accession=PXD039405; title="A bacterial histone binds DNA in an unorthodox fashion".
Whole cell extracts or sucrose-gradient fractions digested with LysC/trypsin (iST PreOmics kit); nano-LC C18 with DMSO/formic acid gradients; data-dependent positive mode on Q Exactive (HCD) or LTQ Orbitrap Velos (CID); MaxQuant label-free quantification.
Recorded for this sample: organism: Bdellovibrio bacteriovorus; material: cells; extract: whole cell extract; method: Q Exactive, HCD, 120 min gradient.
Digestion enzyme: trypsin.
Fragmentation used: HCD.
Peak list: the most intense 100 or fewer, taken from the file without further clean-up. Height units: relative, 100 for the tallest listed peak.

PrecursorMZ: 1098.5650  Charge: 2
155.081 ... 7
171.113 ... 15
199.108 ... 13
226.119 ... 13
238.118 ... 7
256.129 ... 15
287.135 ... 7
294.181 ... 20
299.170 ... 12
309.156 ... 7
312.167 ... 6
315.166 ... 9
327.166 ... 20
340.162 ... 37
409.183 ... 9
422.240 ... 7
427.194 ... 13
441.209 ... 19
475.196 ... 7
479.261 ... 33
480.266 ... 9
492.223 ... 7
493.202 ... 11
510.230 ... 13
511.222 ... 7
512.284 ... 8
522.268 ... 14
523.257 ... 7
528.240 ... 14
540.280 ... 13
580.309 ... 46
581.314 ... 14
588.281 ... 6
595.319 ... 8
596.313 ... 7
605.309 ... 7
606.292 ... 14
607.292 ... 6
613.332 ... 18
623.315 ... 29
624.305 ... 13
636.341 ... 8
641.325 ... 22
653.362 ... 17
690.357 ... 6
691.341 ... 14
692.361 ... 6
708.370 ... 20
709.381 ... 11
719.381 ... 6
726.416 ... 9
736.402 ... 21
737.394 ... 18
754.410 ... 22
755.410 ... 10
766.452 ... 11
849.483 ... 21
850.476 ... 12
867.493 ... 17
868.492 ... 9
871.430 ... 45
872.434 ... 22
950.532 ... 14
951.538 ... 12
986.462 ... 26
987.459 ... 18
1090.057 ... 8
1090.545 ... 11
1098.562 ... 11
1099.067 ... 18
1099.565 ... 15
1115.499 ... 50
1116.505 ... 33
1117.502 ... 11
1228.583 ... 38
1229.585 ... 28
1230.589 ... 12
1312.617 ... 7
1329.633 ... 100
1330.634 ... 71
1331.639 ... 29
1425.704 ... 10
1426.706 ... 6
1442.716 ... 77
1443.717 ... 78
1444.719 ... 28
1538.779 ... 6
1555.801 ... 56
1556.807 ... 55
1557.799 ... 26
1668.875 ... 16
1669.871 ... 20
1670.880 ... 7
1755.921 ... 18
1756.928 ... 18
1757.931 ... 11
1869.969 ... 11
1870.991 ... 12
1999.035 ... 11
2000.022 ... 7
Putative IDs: {"TPGANSLLLTIEDYQTGQFK": 0.99}
Calculated monoisotopic mass: 2195.1110 Da | Precursor error: +2.0 ppm | Explained intensity: 84% | Bonds covered: 17 of 19 | Observed mass: 2195.115 Da | Residues whose order the peaks leave open: T1-P2, F19-K20
Peaks accounted for: 155.081 is int(PG), 171.113 is a2, 199.108 is b2, 226.119 is int(PGA), 238.118 is b3-H2O, 256.129 is b3, 287.135 is int(QTG), 294.181 is y2, 299.170 is a4, 309.156 is b4-H2O, 315.166 is int(NSL), 327.166 is b4, 340.162 is int(PGAN), 422.240 is y3, 427.194 is int(PGANS), 441.209 is b5, 479.261 is y4, 480.266 is y4 isotope, 510.230 is b6-H2O, 528.240 is b6, 540.280 is int(PGANSL), 580.309 is y5, 581.314 is y5 isotope, 613.332 is a7, 623.315 is b7-H2O, 641.325 is b7, 690.357 is y6-H2O, 691.341 is y6-NH3, 708.370 is y6, 726.416 is a8, 736.402 is b8-H2O, 754.410 is b8, 755.410 is b8 isotope, 849.483 is b9-H2O, 867.493 is b9, 868.492 is b9 isotope, 871.430 is y7, 872.434 is y7 isotope, 950.532 is b10-H2O, 951.538 is b10-H2O isotope, 986.462 is y8, 987.459 is y8 isotope, 1090.057 is p-NH3(2+), 1098.562 is p(2+), 1099.067 is p(2+) isotope, 1099.565 is p(2+) 2nd isotope, 1115.499 is y9, 1116.505 is y9 isotope, 1117.502 is y9 2nd isotope, 1228.583 is y10, 1229.585 is y10 isotope, 1230.589 is y10 2nd isotope, 1329.633 is y11, 1330.634 is y11 isotope, 1331.639 is y11 2nd isotope, 1442.716 is y12, 1443.717 is y12 isotope, 1444.719 is y12 2nd isotope, 1538.779 is y13-NH3, 1555.801 is y13, 1556.807 is y13 isotope, 1557.799 is y13 2nd isotope, 1668.875 is y14, 1669.871 is y14 isotope, 1670.880 is y14 2nd isotope, 1755.921 is y15, 1756.928 is y15 isotope, 1757.931 is y15 2nd isotope, 1869.969 is y16